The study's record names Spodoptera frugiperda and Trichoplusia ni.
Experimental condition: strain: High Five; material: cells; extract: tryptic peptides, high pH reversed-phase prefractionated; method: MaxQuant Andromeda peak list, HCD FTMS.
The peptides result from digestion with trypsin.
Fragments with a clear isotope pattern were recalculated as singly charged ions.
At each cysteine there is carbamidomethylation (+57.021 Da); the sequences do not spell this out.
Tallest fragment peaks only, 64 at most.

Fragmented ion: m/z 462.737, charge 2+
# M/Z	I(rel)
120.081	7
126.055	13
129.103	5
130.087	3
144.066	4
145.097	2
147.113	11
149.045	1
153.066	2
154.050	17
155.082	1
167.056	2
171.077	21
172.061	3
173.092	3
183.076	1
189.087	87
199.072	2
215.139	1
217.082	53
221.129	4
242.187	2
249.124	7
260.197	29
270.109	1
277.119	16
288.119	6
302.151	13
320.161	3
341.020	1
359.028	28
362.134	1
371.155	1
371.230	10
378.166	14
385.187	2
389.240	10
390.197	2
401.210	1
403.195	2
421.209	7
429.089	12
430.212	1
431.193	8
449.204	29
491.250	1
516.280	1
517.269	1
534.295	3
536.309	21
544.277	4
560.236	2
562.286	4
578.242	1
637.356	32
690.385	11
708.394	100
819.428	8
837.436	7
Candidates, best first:
1. SEATFEIK (confidence 0.99)
Calculated monoisotopic mass: 923.4600 Da | Intensity explained: 77% | Backbone bonds with an ion: 7 of 7 | Protein match: Pyruvate dehydrogenase E1 component subunit alpha (LOC113499844, A0A7E5W6S4) | Protein positions: 36-43 | Taxon: Trichoplusia ni | Observed mass: 923.459 Da | Residues whose order the peaks leave open: none
Peak labels:
120.081 imm(F)
129.103 y(1)-H2O
130.087 y(1)-NH3
145.097 int(AT-CO)
147.113 y(1)
155.082 int(AT-H2O)
173.092 int(AT)
189.087 a(2)
199.072 b(2)-H2O
217.082 b(2)
221.129 int(TF-CO)
242.187 y(2)-H2O
249.124 int(TF)
260.197 y(2)
270.109 b(3)-H2O
277.119 int(FE)
288.119 b(3)
302.151 int(ATF-H2O)
320.161 int(ATF)
371.155 b(4)-H2O
371.230 y(3)-H2O
378.166 int(TFE)
389.240 y(3)
449.204 int(EATF)
491.250 int(TFEI)
536.309 y(4)
637.356 y(5)
690.385 y(6)-H2O
708.394 y(6)
819.428 y(7)-H2O
837.436 y(7)